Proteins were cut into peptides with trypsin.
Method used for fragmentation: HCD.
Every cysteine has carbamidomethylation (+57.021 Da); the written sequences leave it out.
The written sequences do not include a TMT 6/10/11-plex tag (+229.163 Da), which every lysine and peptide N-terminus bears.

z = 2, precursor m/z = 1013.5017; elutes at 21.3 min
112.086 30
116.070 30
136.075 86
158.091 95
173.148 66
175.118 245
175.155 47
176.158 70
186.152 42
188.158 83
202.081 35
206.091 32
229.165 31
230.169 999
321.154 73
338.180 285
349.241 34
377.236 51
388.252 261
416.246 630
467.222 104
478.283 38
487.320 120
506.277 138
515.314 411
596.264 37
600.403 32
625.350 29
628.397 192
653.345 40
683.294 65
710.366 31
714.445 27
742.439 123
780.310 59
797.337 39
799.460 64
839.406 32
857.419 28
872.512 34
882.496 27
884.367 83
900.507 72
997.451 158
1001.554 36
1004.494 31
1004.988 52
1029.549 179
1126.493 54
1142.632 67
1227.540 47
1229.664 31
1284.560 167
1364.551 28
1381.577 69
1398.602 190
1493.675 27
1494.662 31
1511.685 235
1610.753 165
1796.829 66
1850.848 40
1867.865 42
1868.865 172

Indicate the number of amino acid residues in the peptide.
It has 15 residues.

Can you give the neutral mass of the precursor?
In daltons, 2024.989, from (m/z − 1.00728) × 2.

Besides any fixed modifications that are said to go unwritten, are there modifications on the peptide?
No, none to report.

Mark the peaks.
112.086 is immonium R-NH3; 136.075 is immonium Y; 158.091 is y1-NH3; 175.118 is y1; 202.081 is int SN; 230.169 is intact tag; 321.154 is y2-NH3; 338.180 is y2; 388.252 is a1; 416.246 is b1; 467.222 is y3; 487.320 is a2; 515.314 is b2; 596.264 is y4; 600.403 is a3; 628.397 is b3; 683.294 is y5; 714.445 is a4; 742.439 is b4; 780.310 is y6-NH3; 797.337 is y6; 799.460 is b5; 872.512 is a6; 882.496 is b6-H2O; 884.367 is y7; 900.507 is b6; 997.451 is y8; 1001.554 is a7; 1004.494 is prec-H2O++; 1004.988 is prec-NH3++; 1029.549 is b7; 1126.493 is y9; 1142.632 is b8; 1227.540 is y10; 1229.664 is b9; 1284.560 is y11; 1381.577 is y12-NH3; 1398.602 is y12; 1493.675 is y13-H2O; 1494.662 is y13-NH3; 1511.685 is y13; 1610.753 is y14

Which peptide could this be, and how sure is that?
  WVLNGTELSNSEEYR, 0.99

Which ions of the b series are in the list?
b1, b2, b3, b4, b5, b6, b7, b8 and b9.